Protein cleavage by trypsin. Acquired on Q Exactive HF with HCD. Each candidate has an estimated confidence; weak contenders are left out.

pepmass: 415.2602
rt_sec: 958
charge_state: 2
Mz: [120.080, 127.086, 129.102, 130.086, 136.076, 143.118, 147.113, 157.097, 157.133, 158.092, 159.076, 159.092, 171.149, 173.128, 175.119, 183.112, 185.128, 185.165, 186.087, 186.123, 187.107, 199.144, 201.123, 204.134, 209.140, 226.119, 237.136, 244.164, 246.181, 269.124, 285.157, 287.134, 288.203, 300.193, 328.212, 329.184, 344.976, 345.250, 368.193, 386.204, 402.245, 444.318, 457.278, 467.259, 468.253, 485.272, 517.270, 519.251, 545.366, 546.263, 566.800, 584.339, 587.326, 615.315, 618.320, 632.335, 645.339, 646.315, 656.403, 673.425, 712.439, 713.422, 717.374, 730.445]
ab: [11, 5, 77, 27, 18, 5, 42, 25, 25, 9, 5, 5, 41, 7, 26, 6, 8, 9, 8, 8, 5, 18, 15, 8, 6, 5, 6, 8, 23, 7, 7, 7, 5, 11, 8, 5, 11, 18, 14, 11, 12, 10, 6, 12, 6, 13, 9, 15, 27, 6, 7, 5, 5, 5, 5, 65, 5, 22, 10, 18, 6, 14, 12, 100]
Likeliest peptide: VGQTVVVK
Match probability: 99%
Calculated monoisotopic mass: 828.5069 Da
Intensity explained: 63%
Residues the ladder does not order: none
Fragment annotation: a2+ at 129.102, y1-NH3+ at 130.086, y1+ at 147.113, b2+ at 157.097, GQ-CO internal at 158.092, VV-CO internal at 171.149, TV-CO internal at 173.128, TV-H2O internal at 183.112, GQ internal at 186.087, VV internal at 199.144, TV internal at 201.123, y2+ at 246.181, GQT-H2O internal at 269.124, b3+ at 285.157, GQT internal at 287.134, TVV internal at 300.193, y6-H2O++ at 328.212, QTV internal at 329.184, y3+ at 345.250, b4-H2O+ at 368.193, b4+ at 386.204, y4+ at 444.318, a5+ at 457.278, b5-H2O+ at 467.259, b5+ at 485.272, y5+ at 545.366, b6+ at 584.339, y6-NH3+ at 656.403, y6+ at 673.425, y7-H2O+ at 712.439, y7-NH3+ at 713.422, y7+ at 730.445